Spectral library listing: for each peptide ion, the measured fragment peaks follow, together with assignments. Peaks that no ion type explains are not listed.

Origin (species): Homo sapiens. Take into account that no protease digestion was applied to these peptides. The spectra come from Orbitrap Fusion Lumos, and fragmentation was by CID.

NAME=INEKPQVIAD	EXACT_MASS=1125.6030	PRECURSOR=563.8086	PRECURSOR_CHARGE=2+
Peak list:
205.082;30 "y2"
318.165;11 "y3"
357.176;8 "b3"
372.187;8 "internal NEK"
461.772;33 "b8^2"
485.272;9 "b4"
488.779;10 "b9-17^2"
497.289;80 "b9^2"
507.265;4 "y9^2"
642.346;15 "y6"
770.440;11 "y7"
809.450;44 "b7"
899.488;14 "y8"
922.535;100 "b8"
END
Confidence: 99%

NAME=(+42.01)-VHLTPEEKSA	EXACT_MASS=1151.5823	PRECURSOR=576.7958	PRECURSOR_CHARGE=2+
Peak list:
279.145;50 "b2"
392.228;39 "b3"
434.223;38 "y4"
493.276;100 "b4"
506.260;41 "y9^2"
523.269;40 "b9-18^2"
532.274;30 "b9^2"
660.318;79 "y6"
719.369;36 "b6"
761.366;73 "y7"
848.413;55 "b7"
874.452;28 "y8"
976.507;39 "b8"
END
Confidence: 99%

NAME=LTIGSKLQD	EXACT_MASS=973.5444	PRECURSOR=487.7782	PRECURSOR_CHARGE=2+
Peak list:
187.144;11 "a2"
197.128;7 "b2-18"
215.139;28 "b2"
244.093;7 "y2-18"
310.213;26 "b3-18"
357.176;7 "y3-18"
371.708;8 "y7-18^2"
380.713;26 "y7^2"
421.260;21 "b8^2"
590.315;13 "y5"
647.336;68 "y6"
760.421;100 "y7"
841.516;7 "b8"
END
Confidence: 98%